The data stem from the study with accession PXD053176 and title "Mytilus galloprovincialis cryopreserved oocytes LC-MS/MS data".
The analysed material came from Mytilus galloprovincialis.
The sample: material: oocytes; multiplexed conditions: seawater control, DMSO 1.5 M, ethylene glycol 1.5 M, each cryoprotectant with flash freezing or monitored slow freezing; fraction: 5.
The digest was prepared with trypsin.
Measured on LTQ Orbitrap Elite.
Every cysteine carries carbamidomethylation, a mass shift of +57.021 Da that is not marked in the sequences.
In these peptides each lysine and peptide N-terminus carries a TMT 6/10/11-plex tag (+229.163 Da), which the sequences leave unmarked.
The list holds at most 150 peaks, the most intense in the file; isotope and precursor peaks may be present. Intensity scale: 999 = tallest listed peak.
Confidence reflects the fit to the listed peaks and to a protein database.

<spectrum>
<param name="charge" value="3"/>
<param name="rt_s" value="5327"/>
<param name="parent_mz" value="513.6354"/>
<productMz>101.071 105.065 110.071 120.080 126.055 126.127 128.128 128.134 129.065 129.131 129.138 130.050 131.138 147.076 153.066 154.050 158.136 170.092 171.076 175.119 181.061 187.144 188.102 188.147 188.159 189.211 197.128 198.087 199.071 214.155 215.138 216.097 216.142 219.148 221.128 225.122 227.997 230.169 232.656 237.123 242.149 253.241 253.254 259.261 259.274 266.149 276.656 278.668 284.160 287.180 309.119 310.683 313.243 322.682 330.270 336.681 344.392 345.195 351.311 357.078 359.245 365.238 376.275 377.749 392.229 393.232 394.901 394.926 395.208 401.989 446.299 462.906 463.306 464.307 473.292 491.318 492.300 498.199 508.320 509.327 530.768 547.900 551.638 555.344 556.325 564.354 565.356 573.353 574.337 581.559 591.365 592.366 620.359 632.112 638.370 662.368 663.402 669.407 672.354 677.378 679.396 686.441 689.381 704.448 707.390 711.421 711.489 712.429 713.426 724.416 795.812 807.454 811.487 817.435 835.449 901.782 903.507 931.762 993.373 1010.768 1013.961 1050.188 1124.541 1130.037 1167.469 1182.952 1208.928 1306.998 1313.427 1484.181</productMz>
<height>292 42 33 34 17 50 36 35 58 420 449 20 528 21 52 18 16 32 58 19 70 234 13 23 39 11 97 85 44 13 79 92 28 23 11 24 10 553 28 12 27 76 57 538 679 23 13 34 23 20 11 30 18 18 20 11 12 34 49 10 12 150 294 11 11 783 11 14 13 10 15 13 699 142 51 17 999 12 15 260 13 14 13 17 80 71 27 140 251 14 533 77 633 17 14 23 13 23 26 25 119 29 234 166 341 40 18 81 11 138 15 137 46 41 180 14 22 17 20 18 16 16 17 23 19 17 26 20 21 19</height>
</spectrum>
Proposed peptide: YVQSQLQSK (near certain, 99%)
Mods: only the fixed ones; Formula: C63[13C]8H117N15[15N]2O20; Bonds covered: 8 of 8; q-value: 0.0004; From protein: Vitellogenin (MGAL_10B083961, A0A8B6F3S5); Observed mass: 1537.884 Da
Annotated peaks: immonium Q (101.071); reporter (126.127); reporter (128.128); reporter (128.134); reporter (129.131); reporter (129.138); reporter (131.138); int(QS-28) (188.102); int(QS-18) (198.087); int(QL-28) (214.155); int(QS) (216.097); cleaved tag (230.169); int(QL) (242.149); y3-18^2+ (287.180); y1-17 (359.245); a1 (365.238); y1 (376.275); b1 (393.232); y2 (463.306); y2 iso1 (464.307); b2 (492.300); y3-18 (573.353); y3-17 (574.337); y3 (591.365); y3 iso1 (592.366); b3 (620.359); a4 (679.396); y4-18 (686.441); b4-18 (689.381); y4 (704.448); b4 (707.390); a5 (807.454); b5-18 (817.435); b5 (835.449)